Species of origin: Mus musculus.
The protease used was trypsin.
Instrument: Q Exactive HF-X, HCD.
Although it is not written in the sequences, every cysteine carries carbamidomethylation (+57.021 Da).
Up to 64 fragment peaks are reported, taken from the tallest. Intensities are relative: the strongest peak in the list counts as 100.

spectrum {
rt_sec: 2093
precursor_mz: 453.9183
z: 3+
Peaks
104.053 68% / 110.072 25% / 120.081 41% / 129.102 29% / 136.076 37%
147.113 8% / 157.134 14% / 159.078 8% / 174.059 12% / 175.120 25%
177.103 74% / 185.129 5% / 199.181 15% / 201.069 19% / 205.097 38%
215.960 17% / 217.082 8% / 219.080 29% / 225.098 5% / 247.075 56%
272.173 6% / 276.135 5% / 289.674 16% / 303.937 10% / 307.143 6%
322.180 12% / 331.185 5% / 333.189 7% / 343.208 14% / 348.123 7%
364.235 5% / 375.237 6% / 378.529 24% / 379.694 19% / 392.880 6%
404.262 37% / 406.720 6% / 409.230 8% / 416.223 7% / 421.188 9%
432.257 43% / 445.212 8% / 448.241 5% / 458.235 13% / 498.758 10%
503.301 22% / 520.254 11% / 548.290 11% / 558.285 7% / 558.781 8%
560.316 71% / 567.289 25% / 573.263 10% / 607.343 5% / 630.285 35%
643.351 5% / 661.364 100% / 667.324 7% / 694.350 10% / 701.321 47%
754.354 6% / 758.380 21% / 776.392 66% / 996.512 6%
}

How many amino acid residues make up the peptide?
Length: 11 residues.

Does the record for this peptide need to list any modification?
No.

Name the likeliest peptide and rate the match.
  LLHSENYVTKR | confident, 99%

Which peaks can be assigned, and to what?
175.120,y1
404.262,y3
996.512,y8
498.758,y8 2+
567.289,y9 2+
378.529,y9 3+
416.223,y10 3+
364.235,b3
694.350,b6
558.285,y9-H2O 2+
558.781,y9-NH3 2+
199.181,a2
448.241,precursor-NH3 3+
110.072,imm. H
136.076,imm. Y
Likely interfering peptide: MDTGAGSIR [z=2] - b2 247.075, b3 348.123, y3 375.237, y4 432.257, y6 560.316, y7 661.364, y8 776.392